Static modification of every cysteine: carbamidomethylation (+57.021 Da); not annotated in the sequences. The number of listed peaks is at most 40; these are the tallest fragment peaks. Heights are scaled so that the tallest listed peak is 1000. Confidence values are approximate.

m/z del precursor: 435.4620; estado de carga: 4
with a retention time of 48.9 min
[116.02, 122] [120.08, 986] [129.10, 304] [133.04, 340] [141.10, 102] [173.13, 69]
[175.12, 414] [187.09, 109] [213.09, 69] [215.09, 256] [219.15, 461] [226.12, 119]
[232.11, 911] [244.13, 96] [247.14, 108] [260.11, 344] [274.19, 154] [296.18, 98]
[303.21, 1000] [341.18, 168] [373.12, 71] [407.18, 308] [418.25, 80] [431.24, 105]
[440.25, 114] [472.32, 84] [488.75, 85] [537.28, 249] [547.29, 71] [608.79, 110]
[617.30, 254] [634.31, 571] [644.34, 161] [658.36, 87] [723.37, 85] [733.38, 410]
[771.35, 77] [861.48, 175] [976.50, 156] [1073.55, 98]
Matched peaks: 303.21 y2, 120.08 imm F, 232.11 a2, 634.31 y5, 219.15 internal VF-CO, 175.12 y1, 733.38 y6, 260.11 b2, 133.04 a1, 407.18 b3, 617.30 y10^2, 537.28 y9^2, 861.48 y7, 341.18 internal PDK, 976.50 y8, 440.25 internal PDKV, 608.79 y10-NH3^2, 247.14 internal VF, 431.24 y7^2, 1073.55 y9, 244.13 internal DK, 488.75 y8^2, 418.25 y3, 373.12 internal CPD, 547.29 y4, 213.09 internal PD
Hits: {"CVFVCPDKVSEDKR": 0.99}
Mods: only the fixed ones | Theoretical neutral mass: 1737.8178 Da | Bonds covered: 12 of 13 | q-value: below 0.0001 | Protein: Probable cystathionine beta-synthase Rv1077 (cbs, P9WP51) | Position in protein: 90-103 | Species: Mycobacterium tuberculosis | Precursor neutral mass: 1737.819 Da

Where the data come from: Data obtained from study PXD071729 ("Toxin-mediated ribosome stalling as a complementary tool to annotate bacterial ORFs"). Origin (species): Mycobacterium tuberculosis H37Rv. Cultures induced with anhydrotetracycline 36 h, labelled with azidohomoalanine 12 h; newly synthesized proteins captured on alkyne click-chemistry resin, on-column trypsin digestion; label-free LC-MS/MS on Orbitrap Eclipse. Enzyme: trypsin. The instrument in this experiment was Orbitrap Eclipse.